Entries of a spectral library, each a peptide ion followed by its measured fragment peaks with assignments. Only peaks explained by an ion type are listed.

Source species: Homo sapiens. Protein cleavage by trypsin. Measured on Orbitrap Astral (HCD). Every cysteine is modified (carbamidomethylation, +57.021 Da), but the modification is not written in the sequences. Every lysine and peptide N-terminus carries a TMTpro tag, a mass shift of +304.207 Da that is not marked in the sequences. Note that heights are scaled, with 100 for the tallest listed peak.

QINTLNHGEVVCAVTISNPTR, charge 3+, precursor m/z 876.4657
110.0704, 100.0 [imm H]
175.1183, 22.1 [y1]
305.2130, 16.3 [cleaved tag]
373.2193, 31.2 [y3]
433.2758, 44.8 [b1]
546.3594, 36.9 [b2]
591.8291, 30.3 [b8^2]
647.8402, 55.7 [b9-NH3^2]
656.3524, 53.4 [b9^2]
660.3984, 23.0 [b3]
687.3777, 19.5 [y6]
733.4551, 16.8 [a4]
761.4433, 16.3 [b4]
788.4299, 25.2 [y7]
874.5289, 29.9 [b5]
887.4874, 12.1 [y8]
958.5307, 56.6 [y9]
988.5768, 16.3 [b6]
1118.5557, 58.8 [y10]
1217.6318, 69.7 [y11]
1502.7681, 88.1 [y14]
Posterior probability: 99%